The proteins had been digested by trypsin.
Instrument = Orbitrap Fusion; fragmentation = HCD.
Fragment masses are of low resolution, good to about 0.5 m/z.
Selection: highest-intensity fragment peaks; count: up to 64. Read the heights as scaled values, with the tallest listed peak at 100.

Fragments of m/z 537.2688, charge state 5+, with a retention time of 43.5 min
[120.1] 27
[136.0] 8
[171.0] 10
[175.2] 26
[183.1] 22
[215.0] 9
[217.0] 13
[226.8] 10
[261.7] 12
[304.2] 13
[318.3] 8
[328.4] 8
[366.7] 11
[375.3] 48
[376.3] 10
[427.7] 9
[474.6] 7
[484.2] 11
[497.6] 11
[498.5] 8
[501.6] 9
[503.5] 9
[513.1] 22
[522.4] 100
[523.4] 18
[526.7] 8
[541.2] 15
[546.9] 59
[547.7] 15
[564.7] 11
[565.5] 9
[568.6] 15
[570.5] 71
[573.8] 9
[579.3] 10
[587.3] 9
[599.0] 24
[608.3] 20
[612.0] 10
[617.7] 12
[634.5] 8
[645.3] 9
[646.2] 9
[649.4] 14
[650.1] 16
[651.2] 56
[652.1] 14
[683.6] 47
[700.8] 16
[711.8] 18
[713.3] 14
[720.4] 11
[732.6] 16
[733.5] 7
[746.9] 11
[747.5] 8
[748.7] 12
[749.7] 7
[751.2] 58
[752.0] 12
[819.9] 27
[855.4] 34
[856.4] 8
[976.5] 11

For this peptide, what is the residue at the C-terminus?
R, arginine.

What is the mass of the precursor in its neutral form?
2681.308 Da, where the mass equals 5 times (m/z − 1.00728).

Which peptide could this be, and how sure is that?
TDETTRPTTREPDHAIEPIFAER 99%

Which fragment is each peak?
m/z 175.2: y1
m/z 304.2: y2
m/z 375.3: y3
m/z 522.4: y4
m/z 261.7: y4++
m/z 732.6: y6
m/z 649.4: y11++
m/z 751.2: b13++
m/z 546.9: b14+++
m/z 855.4: b15++
m/z 570.5: b15+++
m/z 651.2: b17+++
m/z 683.6: b18+++
m/z 120.1: immonium F
m/z 376.3: y3 M+1
m/z 523.4: y4 M+1
m/z 733.5: y6 M+1